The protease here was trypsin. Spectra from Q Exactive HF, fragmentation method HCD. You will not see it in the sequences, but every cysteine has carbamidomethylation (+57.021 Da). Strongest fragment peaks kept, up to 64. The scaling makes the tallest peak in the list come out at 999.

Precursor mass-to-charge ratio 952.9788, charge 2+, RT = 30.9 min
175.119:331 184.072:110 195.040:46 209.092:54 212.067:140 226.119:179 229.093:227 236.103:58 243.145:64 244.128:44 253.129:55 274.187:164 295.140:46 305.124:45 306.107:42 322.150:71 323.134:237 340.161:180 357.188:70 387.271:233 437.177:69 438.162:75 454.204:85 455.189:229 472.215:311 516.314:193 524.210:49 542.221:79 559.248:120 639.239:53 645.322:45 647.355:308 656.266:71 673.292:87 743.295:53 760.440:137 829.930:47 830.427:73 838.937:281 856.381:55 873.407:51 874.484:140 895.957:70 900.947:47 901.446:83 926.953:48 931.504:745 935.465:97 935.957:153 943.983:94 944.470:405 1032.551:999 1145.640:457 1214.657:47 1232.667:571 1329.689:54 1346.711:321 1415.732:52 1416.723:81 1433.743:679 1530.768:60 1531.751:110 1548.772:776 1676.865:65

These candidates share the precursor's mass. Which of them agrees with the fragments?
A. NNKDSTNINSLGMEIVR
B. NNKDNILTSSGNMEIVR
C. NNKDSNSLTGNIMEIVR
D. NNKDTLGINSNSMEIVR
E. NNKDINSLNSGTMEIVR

Choice C (NNKDSNSLTGNIMEIVR). Matched b and y ions: 15 for A, 13 for B, 23 for C, 14 for D and 13 for E.

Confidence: firm
Fragment annotation:
m/z 1032.551: y9
m/z 1548.772: y14
m/z 931.504: y8
m/z 1433.743: y13
m/z 1232.667: y11
m/z 1145.640: y10
m/z 944.470: parent-NH3 2+
m/z 175.119: y1
m/z 1346.711: y12
m/z 472.215: b4
m/z 647.355: y5
m/z 838.937: y15 2+
m/z 387.271: y3
m/z 455.189: b4-NH3
m/z 229.093: b2
m/z 516.314: y4
m/z 340.161: b3-NH3
m/z 274.187: y2
m/z 874.484: y7
m/z 212.067: b2-NH3
m/z 760.440: y6
m/z 559.248: b5
m/z 1531.751: y14-NH3
m/z 673.292: b6
m/z 454.204: b4-H2O
m/z 1416.723: y13-NH3
m/z 542.221: b5-NH3
m/z 830.427: y15-NH3 2+
m/z 656.266: b6-NH3
m/z 895.957: y16 2+
m/z 357.188: b3
m/z 1676.865: y15
m/z 243.145: internal-NK
m/z 1530.768: y14-H2O
m/z 856.381: b8-NH3
m/z 1329.689: y12-NH3
m/z 743.295: b7-NH3
m/z 1415.732: y13-H2O
m/z 873.407: b8
m/z 1214.657: y11-H2O
m/z 829.930: y15-H2O 2+
m/z 244.128: internal-KD